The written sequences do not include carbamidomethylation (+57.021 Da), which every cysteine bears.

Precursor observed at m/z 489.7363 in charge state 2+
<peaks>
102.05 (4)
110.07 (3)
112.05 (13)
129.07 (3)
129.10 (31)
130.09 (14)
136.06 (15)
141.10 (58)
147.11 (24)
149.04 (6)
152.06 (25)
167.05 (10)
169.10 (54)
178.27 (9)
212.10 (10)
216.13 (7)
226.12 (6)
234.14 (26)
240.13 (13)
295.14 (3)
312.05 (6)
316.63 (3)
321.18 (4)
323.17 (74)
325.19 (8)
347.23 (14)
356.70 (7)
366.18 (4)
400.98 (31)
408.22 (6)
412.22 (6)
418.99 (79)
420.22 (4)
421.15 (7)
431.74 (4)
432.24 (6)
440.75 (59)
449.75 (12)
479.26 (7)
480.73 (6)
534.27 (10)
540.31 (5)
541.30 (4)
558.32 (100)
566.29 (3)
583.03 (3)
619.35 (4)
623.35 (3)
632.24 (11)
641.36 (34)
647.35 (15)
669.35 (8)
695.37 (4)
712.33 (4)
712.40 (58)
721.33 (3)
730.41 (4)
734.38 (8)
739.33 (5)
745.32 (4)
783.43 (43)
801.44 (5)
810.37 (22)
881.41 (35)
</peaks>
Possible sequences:
1. PAAT(+79.97)PNLSK (firm, 99%)
PTMs: phosphorylation on T4; Theoretical neutral mass: 977.4583 Da; Error: -0.3 ppm; Intensity explained: 73%; Backbone bonds with an ion: 7 of 8; Observed mass: 977.458 Da
Annotated peaks: [(129.10, "y1-H2O"), (130.09, "y1-NH3"), (141.10, "a2"), (147.11, "y1"), (169.10, "b2"), (212.10, "PN internal"), (216.13, "y2-H2O"), (234.14, "y2"), (240.13, "b3"), (321.18, "y6-H3PO4^2+"), (323.17, "b4-H3PO4"), (325.19, "PNL internal"), (347.23, "y3"), (356.70, "y7-H3PO4^2+"), (412.22, "PNLS internal"), (420.22, "b5-H3PO4"), (421.15, "b4"), (440.75, "precursor-H3PO4^2+"), (480.73, "precursor-H2O^2+"), (534.27, "b6-H3PO4"), (540.31, "y5-H2O"), (541.30, "y5-NH3"), (558.32, "y5"), (632.24, "b6"), (641.36, "y6-H3PO4"), (647.35, "b7-H3PO4"), (712.40, "y7-H3PO4"), (721.33, "y6-H2O"), (734.38, "b8-H3PO4"), (739.33, "y6"), (745.32, "b7"), (783.43, "y8-H3PO4"), (810.37, "y7"), (881.41, "y8")]

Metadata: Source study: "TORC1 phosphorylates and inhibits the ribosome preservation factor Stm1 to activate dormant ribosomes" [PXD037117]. Species in the dataset: Saccharomyces cerevisiae and Homo sapiens. Recorded for this sample: extract: phosphopeptides (Fe(III)-IMAC enrichment). Instrument used: Orbitrap Fusion Lumos.